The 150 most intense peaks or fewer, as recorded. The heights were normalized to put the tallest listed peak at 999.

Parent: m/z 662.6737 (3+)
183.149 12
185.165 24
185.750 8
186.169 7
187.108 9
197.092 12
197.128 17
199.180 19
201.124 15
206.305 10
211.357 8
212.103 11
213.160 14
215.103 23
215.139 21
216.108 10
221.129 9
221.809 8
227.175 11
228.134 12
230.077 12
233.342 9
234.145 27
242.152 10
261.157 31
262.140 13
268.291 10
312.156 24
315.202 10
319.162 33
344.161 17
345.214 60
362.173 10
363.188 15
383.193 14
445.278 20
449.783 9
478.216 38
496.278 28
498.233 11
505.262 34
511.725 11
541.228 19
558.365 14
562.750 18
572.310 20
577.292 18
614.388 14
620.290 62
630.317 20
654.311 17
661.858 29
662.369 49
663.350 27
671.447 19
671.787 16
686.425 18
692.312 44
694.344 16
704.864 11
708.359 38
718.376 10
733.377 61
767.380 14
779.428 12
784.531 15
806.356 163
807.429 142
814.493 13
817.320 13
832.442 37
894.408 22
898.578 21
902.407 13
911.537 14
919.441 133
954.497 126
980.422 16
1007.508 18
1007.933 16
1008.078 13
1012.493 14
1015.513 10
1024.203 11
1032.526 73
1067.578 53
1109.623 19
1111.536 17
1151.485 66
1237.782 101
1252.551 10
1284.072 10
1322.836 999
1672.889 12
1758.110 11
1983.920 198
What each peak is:
234.15 y2
363.19 y3
478.22 y4
692.31 y6
806.36 y7
919.44 y8
1032.53 y9
496.28 b5
708.36 b7
807.43 b8
954.50 b9
1067.58 b10
902.41 y8-NH3
183.15 a2
779.43 a8
312.16 int. PVD
362.17 int. DVF
383.19 int. PVDA
572.31 int. PDVFL
Putative IDs:
1) LPVDAPDVFLINDVDESK | 0.99
Molecular formula: C89H140N20O31
Calculated mass: 1984.9993 Da
Precursor mass error: -0.0 ppm
Intensity explained: 27%
Cleavages seen: 10 of 17
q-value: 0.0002
Source protein: Protein SLA2 (SLA2, P33338)
Location: 257-274
Species: Saccharomyces cerevisiae
Neutral mass: 1984.999 Da
Order taken from the database: L1-A5, P6-D7, D13-V14, S17-K18

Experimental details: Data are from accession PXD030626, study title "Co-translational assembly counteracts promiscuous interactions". Organism of origin: Saccharomyces cerevisiae. Recorded for this sample: material: affinity pull-down eluate. Protease: trypsin. Run on Orbitrap Fusion Lumos. Note that fragments of known charge are reported as if singly charged.